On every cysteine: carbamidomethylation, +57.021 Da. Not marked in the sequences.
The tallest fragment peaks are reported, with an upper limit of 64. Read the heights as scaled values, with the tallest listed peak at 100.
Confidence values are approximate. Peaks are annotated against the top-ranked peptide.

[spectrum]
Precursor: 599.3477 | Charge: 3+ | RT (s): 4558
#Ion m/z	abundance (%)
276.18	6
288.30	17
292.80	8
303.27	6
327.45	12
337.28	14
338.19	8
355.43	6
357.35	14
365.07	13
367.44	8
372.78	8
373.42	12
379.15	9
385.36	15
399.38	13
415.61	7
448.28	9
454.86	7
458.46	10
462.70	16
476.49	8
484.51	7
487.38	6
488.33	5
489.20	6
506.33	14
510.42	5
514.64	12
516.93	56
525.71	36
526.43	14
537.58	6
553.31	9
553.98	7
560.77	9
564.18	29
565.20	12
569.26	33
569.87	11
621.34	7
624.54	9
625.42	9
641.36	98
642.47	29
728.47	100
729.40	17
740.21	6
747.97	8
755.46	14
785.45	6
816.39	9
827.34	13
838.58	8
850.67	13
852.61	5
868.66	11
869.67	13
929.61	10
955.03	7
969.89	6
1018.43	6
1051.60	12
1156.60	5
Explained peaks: {"728.47": "y7", "641.36": "y6", "525.71": "b11-H2O²⁺", "569.26": "b12-H2O²⁺ or y11-H2O²⁺", "729.40": "y7 M+1", "357.35": "b4", "755.46": "b8", "827.34": "y8", "868.66": "b9", "292.80": "y5²⁺", "476.49": "b10-H2O²⁺", "303.27": "y2", "487.38": "y4"}
Putative peptide: ALTADAVLLTVSGPALQR
Est. probability: 99%
Not ruled out: none
Mods: none
Monoisotopic mass: 1795.0203 Da
Mass error: +0.5 ppm
Cleavages seen: 9 of 17
Protein match: Amine oxidase (IL4I1, A0A8D0TQD1)
Location: 321-338
Species: Sus scrofa
Measured neutral mass: 1795.021 Da
Residues the ladder does not order: A1-A4, D5-L8, A15-L16, Q17-R18

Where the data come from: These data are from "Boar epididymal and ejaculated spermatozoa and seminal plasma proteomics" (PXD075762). Species: Sus scrofa domesticus. The sample: strain: Pietrain; material: epididymal spermatozoa; health: mature fertile; fraction: gel band 19; extract: SDS extraction, SDS-PAGE in-gel tryptic digest. Proteins were digested with trypsin. Spectra were acquired by CID fragmentation; the instrument was LTQ Orbitrap Velos. Fragment m/z values are accurate only to about 0.5.